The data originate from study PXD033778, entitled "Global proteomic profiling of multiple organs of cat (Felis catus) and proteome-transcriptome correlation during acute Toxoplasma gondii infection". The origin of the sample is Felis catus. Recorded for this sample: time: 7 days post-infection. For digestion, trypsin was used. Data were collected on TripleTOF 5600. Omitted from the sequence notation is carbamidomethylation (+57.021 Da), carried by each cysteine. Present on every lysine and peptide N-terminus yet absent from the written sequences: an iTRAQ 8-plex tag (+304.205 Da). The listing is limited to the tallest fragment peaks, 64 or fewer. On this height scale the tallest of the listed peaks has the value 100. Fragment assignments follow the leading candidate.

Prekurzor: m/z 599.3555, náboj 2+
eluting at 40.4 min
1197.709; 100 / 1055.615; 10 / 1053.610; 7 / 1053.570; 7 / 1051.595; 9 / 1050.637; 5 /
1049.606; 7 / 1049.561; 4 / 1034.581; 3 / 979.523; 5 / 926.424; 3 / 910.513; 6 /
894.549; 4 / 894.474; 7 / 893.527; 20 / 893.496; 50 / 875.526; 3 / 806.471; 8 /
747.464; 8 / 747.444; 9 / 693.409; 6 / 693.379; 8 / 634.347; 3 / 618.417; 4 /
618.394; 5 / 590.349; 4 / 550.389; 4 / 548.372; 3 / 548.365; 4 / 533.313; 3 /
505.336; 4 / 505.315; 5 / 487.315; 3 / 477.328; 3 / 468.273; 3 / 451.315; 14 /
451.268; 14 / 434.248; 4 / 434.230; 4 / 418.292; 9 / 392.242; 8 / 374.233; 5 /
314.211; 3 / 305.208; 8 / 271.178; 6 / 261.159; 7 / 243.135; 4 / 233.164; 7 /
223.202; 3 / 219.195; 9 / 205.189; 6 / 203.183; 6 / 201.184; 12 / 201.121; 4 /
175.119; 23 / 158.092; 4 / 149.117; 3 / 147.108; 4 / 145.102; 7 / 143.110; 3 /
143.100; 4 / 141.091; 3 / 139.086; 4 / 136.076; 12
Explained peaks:
175.119: y1 +R
451.268: y3 +YL
693.379: y5 +LE
806.471: y6 +I
392.242: b1 +S
505.336: b2 +I
618.417: b3 +L
747.464: b4 +E
910.513: b5 +Y
158.092: y1-NH3
271.178: y2-NH3
434.248: y3-NH3
487.315: b2-H2O
477.328: a2
590.349: precursor-H2O++
1197.709: precursor
136.076: imm(Y)
Proposed peptide: SILEYLR
How sure: possible
Alternatives: SLLEYIR, possible
Mass alone cannot separate the I and L versions.